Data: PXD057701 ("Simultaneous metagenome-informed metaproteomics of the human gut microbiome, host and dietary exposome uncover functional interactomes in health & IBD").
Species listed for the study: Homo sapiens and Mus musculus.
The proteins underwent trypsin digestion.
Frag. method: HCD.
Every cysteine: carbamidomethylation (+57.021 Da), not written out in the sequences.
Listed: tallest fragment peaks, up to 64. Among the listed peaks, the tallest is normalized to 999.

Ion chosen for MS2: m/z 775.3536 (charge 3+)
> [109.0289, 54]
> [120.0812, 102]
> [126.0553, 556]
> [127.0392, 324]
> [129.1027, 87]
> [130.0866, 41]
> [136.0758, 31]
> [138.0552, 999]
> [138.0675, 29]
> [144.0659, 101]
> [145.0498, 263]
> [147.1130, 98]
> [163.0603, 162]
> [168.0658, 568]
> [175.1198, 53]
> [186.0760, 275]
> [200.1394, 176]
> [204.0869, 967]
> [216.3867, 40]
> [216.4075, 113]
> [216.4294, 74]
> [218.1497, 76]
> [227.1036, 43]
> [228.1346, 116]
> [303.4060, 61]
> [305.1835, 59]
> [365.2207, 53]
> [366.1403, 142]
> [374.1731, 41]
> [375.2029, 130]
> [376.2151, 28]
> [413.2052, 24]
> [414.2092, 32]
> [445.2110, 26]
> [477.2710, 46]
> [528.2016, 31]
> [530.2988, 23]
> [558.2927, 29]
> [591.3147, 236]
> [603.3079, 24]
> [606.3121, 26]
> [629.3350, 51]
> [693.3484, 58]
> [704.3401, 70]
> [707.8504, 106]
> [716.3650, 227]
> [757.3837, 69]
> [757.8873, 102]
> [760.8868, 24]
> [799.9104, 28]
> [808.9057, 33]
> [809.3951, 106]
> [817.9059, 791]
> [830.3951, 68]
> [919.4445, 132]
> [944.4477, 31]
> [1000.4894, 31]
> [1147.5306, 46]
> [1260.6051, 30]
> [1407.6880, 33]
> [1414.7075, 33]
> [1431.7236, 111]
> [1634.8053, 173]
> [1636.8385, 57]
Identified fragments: 147.1130 = y1 +K | 218.1497 = y2 +A | 305.1835 = y3 +S | 376.2151 = y4 +A | 477.2710 = y5 +T | 606.3121 = y6 +E | 693.3484 = y7 +S | 830.3951 = y8 +H | 944.4477 = y9 +N | 228.1346 = b2 +NL | 375.2029 = b3 +F | 129.1027 = y1-H2O | 130.0866 = y1-NH3 | 809.3951 = b7-NH3 | 200.1394 = a2 | 138.0552 = HexNAc fragment oxonium | 144.0659 = HexNAc fragment oxonium | 168.0658 = HexNAc-2H2O oxonium | 186.0760 = HexNAc-H2O oxonium | 204.0869 = HexNAc oxonium | 366.1403 = HexHexNAc oxonium | 528.2016 = Hex2HexNAc oxonium | 716.3650 = Y0²⁺ | 817.9059 = Y1²⁺ | 919.4445 = Y2²⁺ | 1000.4894 = Y3²⁺ | 1431.7236 = Y0 | 1634.8053 = Y1 | 120.0812 = immonium F
Possible identities:
1. NLFLN[Glycan:HexNAc2Hex3]HSETASAK - 0.90
Precursor mass error: +2.7 ppm
Matched intensity: 66%
Bonds covered: 11 of 12
Species: Mus musculus
Residues the ladder does not order: N1-L2